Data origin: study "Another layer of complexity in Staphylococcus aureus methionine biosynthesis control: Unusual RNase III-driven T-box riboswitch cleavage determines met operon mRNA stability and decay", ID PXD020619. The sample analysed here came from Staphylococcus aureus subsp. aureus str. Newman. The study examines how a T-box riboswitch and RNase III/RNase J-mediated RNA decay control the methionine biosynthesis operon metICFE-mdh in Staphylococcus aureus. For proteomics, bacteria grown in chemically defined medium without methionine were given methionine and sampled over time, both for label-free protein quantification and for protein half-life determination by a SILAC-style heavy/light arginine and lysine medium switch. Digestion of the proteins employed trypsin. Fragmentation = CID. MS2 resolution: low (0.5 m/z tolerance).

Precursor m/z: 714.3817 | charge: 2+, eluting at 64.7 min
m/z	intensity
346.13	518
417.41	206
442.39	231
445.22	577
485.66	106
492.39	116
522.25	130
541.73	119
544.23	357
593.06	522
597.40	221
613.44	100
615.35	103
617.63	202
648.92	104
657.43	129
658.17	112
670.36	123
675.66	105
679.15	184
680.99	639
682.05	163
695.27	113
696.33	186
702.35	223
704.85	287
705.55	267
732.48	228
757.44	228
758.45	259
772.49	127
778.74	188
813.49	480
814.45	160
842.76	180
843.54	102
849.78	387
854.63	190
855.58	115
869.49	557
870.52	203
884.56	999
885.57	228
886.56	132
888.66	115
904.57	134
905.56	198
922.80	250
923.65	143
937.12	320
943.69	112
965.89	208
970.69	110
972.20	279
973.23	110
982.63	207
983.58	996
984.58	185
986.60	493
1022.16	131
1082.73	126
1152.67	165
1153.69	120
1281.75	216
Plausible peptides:
1. [Delta:H(2)C(2)]-VGYVVASEHAIEK | 85%
PTMs: an acetaldehyde adduct on the N-terminus
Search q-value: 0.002
Source protein: Histidinol-phosphate aminotransferase (hisC, A6QF32)
Protein's organism: Staphylococcus aureus
Measured neutral mass: 1426.749 Da
Order taken from the database: V1-Y3, H9-I11
Labelled peaks: [(346.13, "b3"), (417.41, "a4"), (445.22, "b4"), (492.39, "y9²⁺"), (544.23, "b5"), (597.40, "y5"), (615.35, "b6"), (702.35, "b7"), (705.55, "p-H2O²⁺"), (813.49, "y7"), (814.45, "y7 M+1"), (884.56, "y8"), (885.57, "y8 M+1"), (983.58, "y9"), (984.58, "y9 M+1"), (1082.73, "y10"), (1152.67, "b11"), (1153.69, "b11 M+1"), (1281.75, "b12")]